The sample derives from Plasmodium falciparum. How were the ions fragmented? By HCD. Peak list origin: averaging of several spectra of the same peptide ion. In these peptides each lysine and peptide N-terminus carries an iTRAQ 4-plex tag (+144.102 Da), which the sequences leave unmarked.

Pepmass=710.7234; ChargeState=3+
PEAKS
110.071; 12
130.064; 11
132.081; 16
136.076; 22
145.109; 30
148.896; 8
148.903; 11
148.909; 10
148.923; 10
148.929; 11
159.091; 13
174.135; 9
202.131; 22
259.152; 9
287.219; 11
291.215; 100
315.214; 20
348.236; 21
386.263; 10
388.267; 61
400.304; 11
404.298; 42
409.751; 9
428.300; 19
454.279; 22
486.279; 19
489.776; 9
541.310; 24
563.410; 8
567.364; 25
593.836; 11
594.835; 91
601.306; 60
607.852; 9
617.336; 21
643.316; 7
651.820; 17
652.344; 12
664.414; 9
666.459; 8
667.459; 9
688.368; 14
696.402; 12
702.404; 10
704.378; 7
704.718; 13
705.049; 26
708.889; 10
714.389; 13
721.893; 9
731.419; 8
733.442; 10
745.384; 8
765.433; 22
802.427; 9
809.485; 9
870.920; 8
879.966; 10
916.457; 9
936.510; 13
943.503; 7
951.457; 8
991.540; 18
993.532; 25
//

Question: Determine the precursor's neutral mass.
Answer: It comes to 2129.148 Da, via (m/z − 1.00728) × 3.

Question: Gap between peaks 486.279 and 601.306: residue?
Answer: The residue mass of aspartate (D) is 115.027, which matches the gap of 115.027.

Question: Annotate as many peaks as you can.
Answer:
291.215  y1+
454.279  y2+
541.310  y3+
802.427  y5+
916.457  y6+
594.835  y7++
652.344  y8++
708.889  y9++
765.433  y10++
879.966  y12++
936.510  y13++
259.152  b1+
486.279  b3+
601.306  b4+
714.389  b5+
607.852  b8++
721.893  b10++
704.718  p-H2O+++
705.049  p-NH3+++
136.076  Imm-Y
145.109  whole tag

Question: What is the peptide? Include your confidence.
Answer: NLNDLLDKNNFSYK
Probability: 0.99